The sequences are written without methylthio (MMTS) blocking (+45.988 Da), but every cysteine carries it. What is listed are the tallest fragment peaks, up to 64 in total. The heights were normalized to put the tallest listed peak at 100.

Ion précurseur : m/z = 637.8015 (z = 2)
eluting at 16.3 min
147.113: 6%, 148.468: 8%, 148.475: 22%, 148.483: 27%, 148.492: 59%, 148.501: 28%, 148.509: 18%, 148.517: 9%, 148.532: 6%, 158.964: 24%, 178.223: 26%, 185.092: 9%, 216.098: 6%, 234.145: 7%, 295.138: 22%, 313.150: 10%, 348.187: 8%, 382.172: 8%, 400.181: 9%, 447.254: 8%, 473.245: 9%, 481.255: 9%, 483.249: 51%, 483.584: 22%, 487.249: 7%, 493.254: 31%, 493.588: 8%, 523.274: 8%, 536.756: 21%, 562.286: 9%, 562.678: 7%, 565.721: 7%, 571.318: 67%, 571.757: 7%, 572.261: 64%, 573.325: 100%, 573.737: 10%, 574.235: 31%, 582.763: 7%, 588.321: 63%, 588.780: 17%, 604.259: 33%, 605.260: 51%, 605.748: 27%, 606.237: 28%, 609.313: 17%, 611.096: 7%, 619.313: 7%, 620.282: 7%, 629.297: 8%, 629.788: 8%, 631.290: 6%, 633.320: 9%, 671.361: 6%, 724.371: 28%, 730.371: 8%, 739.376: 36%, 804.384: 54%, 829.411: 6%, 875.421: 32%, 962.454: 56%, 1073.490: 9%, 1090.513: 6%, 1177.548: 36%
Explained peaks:
y1: 147.113
b2: 185.092
int SAG: 216.098
y2: 234.145
b3-H2O: 295.138
b3: 313.150
y3: 348.187
b4-H2O: 382.172
b4: 400.181
y4: 447.254
y11-H2O 2+: 536.756
y5: 562.286
y6: 633.320
y8: 804.384
y9: 875.421
y10: 962.454
y11-NH3: 1073.490
y11: 1090.513
y12: 1177.548
Possible identities:
- PSQSAGNADVNSK (prob. 0.99)
Modified residues: none | Molecular formula: C50H83N17O22 | Calculated monoisotopic mass: 1273.5899 Da | Precursor error: -1.1 ppm | Explained intensity: 24% | Backbone bonds with an ion: 11 of 12 | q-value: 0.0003 | From protein: 28S rRNA (cytosine-C(5))-methyltransferase (Nop2, Q922K7) | Location: 659-671 | Species: Mus musculus

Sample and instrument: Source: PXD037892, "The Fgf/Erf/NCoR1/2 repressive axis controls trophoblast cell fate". Sample: Mus musculus. Conditions of this sample: strain: TSGFP trophoblast stem cell line; material: trophoblast stem cells; genotype: Tbl1x-3xFlag overexpression; treatment: PD0325901; dose: 3 µM; extract: anti-FLAG co-immunoprecipitation of nuclear extract, on-bead digest; method: Orbitrap Fusion Lumos. Cleavage enzyme: trypsin. Acquired with HCD fragmentation.